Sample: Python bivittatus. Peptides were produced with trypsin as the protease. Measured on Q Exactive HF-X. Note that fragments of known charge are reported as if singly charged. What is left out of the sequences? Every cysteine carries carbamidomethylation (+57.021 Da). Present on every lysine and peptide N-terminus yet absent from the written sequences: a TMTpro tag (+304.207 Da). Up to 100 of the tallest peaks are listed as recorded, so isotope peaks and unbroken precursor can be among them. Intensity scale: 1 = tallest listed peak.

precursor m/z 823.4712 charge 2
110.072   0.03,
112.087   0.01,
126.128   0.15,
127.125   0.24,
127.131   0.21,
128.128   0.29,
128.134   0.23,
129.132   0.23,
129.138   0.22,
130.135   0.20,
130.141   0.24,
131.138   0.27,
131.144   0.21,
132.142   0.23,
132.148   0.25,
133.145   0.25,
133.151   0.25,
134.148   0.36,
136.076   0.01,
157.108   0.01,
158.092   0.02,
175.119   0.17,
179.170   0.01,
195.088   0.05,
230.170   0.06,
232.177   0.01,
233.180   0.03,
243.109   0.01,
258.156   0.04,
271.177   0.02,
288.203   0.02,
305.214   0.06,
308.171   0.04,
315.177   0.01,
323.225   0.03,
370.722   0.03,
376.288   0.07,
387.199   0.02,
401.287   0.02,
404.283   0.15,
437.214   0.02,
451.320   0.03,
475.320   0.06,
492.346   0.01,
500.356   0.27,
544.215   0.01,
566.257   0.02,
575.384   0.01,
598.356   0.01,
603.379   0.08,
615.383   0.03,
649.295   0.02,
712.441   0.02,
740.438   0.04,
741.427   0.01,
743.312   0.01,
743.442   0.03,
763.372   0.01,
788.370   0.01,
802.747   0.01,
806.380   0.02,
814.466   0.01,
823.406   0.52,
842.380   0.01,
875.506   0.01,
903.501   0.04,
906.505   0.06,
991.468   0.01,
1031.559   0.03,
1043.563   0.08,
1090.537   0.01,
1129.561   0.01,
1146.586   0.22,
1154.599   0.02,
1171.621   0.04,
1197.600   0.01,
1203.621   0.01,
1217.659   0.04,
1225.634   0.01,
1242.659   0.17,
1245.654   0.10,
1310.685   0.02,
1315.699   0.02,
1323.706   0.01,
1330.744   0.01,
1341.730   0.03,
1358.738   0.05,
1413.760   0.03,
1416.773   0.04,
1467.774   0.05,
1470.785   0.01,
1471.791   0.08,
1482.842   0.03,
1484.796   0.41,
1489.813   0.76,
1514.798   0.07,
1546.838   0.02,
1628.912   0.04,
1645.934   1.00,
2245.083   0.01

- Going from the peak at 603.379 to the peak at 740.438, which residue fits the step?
  The gap is 137.059, which matches histidine (H), residue mass 137.059.

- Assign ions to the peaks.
  175.12: y1 +R | 288.20: y2 +L | 401.29: y3 +L | 500.36: y4 +V | 615.38: y5 +D | 743.44: y6 +Q | 906.51: y7 +Y | 1043.56: y8 +H | 1171.62: y9 +Q | 1242.66: y10 +A | 404.28: b1 +V | 475.32: b2 +A | 603.38: b3 +Q | 740.44: b4 +H | 903.50: b5 +Y | 1031.56: b6 +Q | 1146.59: b7 +D | 1245.65: b8 +V | 1358.74: b9 +L | 157.11: y1-H2O | 158.09: y1-NH3 | 271.18: y2-NH3 | 598.36: y5-NH3 | 1154.60: y9-NH3 | 1225.63: y10-NH3 | 1129.56: b7-NH3 | 376.29: a1 | 575.38: a3 | 712.44: a4 | 875.51: a5 | 1217.66: a8 | 1330.74: a9 | 814.47: precursor-H2O^2+ | 1645.93: precursor | 544.22: int HYQD | 110.07: immonium H | 112.09: immonium R-NH3 | 136.08: immonium Y | 305.21: tag ion | 126.13: reporter | 127.13: reporter | 127.13: reporter | 128.13: reporter | 128.13: reporter | 129.13: reporter | 129.14: reporter | 130.14: reporter | 130.14: reporter | 131.14: reporter | 131.14: reporter | 132.14: reporter | 132.15: reporter | 133.15: reporter | 133.15: reporter | 134.15: reporter

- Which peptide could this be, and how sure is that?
  #1 VAQHYQDVLLR (99%)